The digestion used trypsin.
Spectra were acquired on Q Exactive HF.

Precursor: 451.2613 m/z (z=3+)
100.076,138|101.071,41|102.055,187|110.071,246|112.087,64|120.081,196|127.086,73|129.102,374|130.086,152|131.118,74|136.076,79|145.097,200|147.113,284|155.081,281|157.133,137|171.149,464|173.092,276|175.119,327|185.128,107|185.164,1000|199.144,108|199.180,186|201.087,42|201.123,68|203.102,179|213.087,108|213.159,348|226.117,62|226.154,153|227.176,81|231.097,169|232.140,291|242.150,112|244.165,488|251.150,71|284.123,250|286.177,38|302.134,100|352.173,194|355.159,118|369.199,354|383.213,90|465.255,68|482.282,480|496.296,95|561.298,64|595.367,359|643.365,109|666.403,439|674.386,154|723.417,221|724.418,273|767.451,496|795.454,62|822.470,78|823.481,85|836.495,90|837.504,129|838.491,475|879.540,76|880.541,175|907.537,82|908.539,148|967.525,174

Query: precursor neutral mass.
From (m/z − 1.00728) × 3 we get 1350.762 Da.

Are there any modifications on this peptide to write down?
No reportable modification.

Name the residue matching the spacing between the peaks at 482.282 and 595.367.
Measured gap 113.085 versus residue mass 113.084: a match to leucine or isoleucine (L/I).

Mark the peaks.
175.119: y1 +R; 232.140: y2 +G; 369.199: y3 +H; 482.282: y4 +L; 595.367: y5 +L; 666.403: y6 +A; 767.451: y7 +T; 838.491: y8 +A; 967.525: y9 +E; 213.159: b2 +VL; 352.173: y3-NH3; 465.255: y4-NH3; 185.164: a2; 145.097: int(AT-CO); 155.081: int(AT-H2O); 157.133: int(LA-CO); 173.092: int(AT); 185.128: int(LA); 199.180: int(LL-CO); 201.087: int(EA); 203.102: int(TE-CO); 213.087: int(TE-H2O); 227.176: int(LL); 231.097: int(TE); 251.150: int(LH); 284.123: int(ATE-H2O); 286.177: int(LAT); 302.134: int(ATE); 102.055: immonium E; 110.071: immonium H; 112.087: immonium R-NH3

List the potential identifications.
VLATEATALLHGR
Estimated confidence: firm

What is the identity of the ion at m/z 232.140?
The peak at m/z 232.140 is the ion y2, which here means the last 2 residues (GR), charge 1+.

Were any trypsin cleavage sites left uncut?
The peptide contains none.